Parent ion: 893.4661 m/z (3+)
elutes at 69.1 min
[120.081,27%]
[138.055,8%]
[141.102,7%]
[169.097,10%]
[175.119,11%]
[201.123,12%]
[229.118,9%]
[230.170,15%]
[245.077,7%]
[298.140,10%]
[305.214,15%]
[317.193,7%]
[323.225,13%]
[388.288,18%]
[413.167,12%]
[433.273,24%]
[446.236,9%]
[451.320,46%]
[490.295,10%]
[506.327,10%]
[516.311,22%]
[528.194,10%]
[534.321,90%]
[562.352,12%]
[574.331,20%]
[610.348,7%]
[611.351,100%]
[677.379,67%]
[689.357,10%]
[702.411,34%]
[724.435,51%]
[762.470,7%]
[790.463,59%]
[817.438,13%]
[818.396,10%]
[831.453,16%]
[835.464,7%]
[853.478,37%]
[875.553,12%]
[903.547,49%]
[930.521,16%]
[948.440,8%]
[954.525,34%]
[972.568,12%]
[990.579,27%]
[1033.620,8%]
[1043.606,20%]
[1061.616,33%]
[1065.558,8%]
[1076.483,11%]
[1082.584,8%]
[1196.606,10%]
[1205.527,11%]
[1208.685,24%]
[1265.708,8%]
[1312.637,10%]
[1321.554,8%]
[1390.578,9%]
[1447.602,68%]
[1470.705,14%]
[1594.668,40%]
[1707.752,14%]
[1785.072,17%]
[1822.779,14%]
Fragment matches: y(2) (611.351), b(3) (677.379), b(4) (790.463), y(3) (724.435), b(5) (903.547), y(1) (451.320), y(4) (853.478), y(5) (954.525), b(7) (1061.616), immonium F (120.081), b(6) (990.579), b(8) (1208.685), b(7)-H2O (1043.606), cleaved tag (305.214), y(10) (1470.705), int(IS) (201.123), b(2) (562.352), a(5) (875.553), b(6)-H2O (972.568), y(8) (1312.637), int(DL) (229.118), a(7) (1033.620), y(6) (1082.584), b(9) (1265.708), y(6)-NH3 (1065.558), int(ED) (245.077), a(4) (762.470), y(4)-H2O (835.464)
Proposed peptide: K[TMTpro]EDLISAFGTDDQTEIC[Carbamidomethyl]K[TMTpro]
Est. probability: 0.99
Other contenders: nothing close
Theoretical neutral mass: 2677.3766 Da; Mass error: -0.0 ppm; Explained intensity: 54%; Bonds covered: 15 of 17; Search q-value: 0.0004; Species: Rattus norvegicus; Observed mass: 2677.376 Da; Order not shown by the fragments: K1-E2

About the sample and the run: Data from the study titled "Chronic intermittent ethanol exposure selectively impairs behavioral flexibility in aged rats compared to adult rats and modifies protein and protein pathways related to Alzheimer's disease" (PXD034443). organism=Rattus norvegicus. The sample: material: hippocampus; time: young adult (8 weeks old at start); tmt mix: ethanol gavage and water gavage rats; fraction: 18. Digest: trypsin. Data were collected on Q Exactive HF.